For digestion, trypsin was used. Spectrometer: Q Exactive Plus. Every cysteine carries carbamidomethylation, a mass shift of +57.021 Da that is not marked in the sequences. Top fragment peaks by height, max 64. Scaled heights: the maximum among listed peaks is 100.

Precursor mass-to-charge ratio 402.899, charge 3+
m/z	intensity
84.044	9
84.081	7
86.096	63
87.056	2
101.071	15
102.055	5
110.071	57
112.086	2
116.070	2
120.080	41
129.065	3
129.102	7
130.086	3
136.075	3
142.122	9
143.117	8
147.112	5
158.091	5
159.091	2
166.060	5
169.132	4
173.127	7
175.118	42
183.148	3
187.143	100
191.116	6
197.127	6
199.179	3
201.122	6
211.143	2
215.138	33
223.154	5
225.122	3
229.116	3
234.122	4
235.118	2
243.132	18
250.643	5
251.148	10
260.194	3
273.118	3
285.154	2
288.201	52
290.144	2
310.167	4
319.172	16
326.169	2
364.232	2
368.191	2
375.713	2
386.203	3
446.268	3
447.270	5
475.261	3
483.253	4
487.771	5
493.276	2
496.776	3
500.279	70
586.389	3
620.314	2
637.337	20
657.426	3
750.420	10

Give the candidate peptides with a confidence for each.
TIEIIHPLDR
Estimated confidence: 0.99
Lower-ranked matches: n/a

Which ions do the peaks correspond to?
84.044 immonium E-H2O | 86.096 immonium L/I | 102.055 immonium E | 110.071 immonium H | 112.086 immonium R-NH3 | 158.091 y1-NH3 | 175.118 y1 | 183.148 internal PL-CO | 187.143 a2 | 197.127 b2-H2O | 201.122 internal LD-CO | 211.143 internal PL | 215.138 b2 | 223.154 internal IH-CO | 225.122 internal IE-H2O | 229.116 internal LD | 235.118 internal HP | 243.132 internal IE | 250.643 y4 2+ | 251.148 internal IH | 273.118 y2-NH3 | 290.144 y2 | 310.167 y5-H2O 2+ | 319.172 y5 2+ | 326.169 b3-H2O | 364.232 internal IIH | 375.713 y6 2+ | 386.203 y3-NH3 | 483.253 y4-NH3 | 487.771 y8-H2O 2+ | 493.276 internal EIIH | 496.776 y8 2+ | 500.279 y4 | 620.314 y5-NH3 | 637.337 y5 | 750.420 y6

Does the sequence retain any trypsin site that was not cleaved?
Zero.

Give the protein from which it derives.
Uncharacterized protein (PTTT1_LOCUS2700, A0A8J9X2N5), residues 62 to 71.

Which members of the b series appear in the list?
b2.

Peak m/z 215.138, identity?
The peak at m/z 215.138 is b2: the first 2 residues (TI), charge 1+.